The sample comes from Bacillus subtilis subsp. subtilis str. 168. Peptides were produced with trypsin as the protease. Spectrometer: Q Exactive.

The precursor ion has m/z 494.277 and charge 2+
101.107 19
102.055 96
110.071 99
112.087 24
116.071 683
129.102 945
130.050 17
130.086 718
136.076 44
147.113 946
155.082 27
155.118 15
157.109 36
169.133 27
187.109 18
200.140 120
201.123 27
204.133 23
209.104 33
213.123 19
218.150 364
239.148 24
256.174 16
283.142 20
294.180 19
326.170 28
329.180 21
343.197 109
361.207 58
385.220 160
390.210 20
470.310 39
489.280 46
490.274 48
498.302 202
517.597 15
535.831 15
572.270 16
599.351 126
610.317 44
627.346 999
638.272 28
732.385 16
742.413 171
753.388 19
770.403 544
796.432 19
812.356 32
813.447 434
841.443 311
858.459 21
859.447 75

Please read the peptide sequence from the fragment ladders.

Precursor: m/z 494.277; charge: 2+; neutral mass: 986.539 Da.

Series: y; read from: C-terminus; start: water plus a proton (19.018):
y1 147.113: +128.095 = K
y2 218.150: +71.037 = A
y3 361.207: +143.057 = E(+14.02)
y(n) 732.385: +371.178 = residues left unassigned
MH+ - last y ion: 255.16 = a gap (could be R + V, in either order)

Start at 1.007 (a proton) and follow the b series from the N-terminus:
b2 256.174: +255.167 = a gap (could be R + V, in either order)
b3 385.220: +129.046 = E
b4 498.302: +113.082 = L/I
b5 627.346: +129.044 = E
b6 770.403: +143.057 = E(+14.02)
b7 841.443: +71.040 = A
The gap from the last b ion to the whole peptide (MH+, less water) is 128.09, which corresponds to K

Partial sequence: <255.167>ELEE(+14.02)AK. Each L may be isoleucine.

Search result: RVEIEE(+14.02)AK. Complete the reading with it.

255.167 = RV (calculated 255.170)
Peptide mass: 986.540 Da (calculated).

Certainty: very likely, 90%
Peak annotations: 147.113 [y1], 218.150 [y2], 361.207 [y3], 732.385 [y6], 256.174 [b2], 385.220 [b3], 498.302 [b4], 627.346 [b5], 770.403 [b6], 841.443 [b7], 129.102 [y1-H2O], 130.086 [y1-NH3], 200.140 [y2-H2O], 201.123 [y2-NH3], 343.197 [y3-H2O], 239.148 [b2-NH3], 610.317 [b5-NH3], 470.310 [a4], 599.351 [a5], 742.413 [a6], 813.447 [a7], 101.107 [imm(K)], 102.055 [imm(E)], 112.087 [imm(R-NH3)]